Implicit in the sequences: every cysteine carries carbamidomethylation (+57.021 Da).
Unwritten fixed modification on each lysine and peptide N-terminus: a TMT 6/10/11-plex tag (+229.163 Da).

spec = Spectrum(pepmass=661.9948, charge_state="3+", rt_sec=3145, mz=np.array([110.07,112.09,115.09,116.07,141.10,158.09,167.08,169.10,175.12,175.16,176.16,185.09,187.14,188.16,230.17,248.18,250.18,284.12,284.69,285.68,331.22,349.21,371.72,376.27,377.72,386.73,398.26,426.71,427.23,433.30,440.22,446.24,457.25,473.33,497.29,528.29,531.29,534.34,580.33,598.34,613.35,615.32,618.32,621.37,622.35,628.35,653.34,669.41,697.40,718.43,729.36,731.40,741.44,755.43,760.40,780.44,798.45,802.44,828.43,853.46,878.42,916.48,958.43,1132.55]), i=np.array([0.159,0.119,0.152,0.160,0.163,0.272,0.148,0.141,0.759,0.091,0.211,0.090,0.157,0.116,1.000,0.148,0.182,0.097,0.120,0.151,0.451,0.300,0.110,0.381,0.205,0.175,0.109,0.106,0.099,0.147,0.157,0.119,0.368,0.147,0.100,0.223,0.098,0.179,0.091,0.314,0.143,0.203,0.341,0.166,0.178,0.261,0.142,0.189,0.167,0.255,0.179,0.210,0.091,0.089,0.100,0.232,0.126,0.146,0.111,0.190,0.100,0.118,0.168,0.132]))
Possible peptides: {"LRS(+79.97)ADSENALSVQER": 0.98}
Mods: phosphorylation on S3 | Error: +0.0 ppm | Intensity explained: 31% | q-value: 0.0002 | Protein: Mitogen-activated protein kinase kinase kinase 3 (MAP3K3, Q99759) | Residues: 335-349 | Neutral mass: 1982.963 Da | Order taken from the database: L1-R2, S3-D5, S6-E7, V12-E14
Ion assignments: 112.09 immonium R-NH3; 158.09 y1-NH3; 175.12 y1; 230.17 intact tag; 250.18 b2^2; 284.69 b3-H3PO4^2; 377.72 b5-H3PO4^2; 426.71 b5^2; 531.29 y4; 618.32 y5; 731.40 y6; 802.44 y7; 916.48 y8; 1132.55 y10

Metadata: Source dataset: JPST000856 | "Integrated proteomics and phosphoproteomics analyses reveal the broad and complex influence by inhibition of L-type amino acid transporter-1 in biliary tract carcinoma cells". Organism: Homo sapiens. Experimental condition: strain: KKU-100; material: biliary tract cancer cells; extract: IMAC phosphopeptide enrichment. enzyme=trypsin. The instrument was Q Exactive.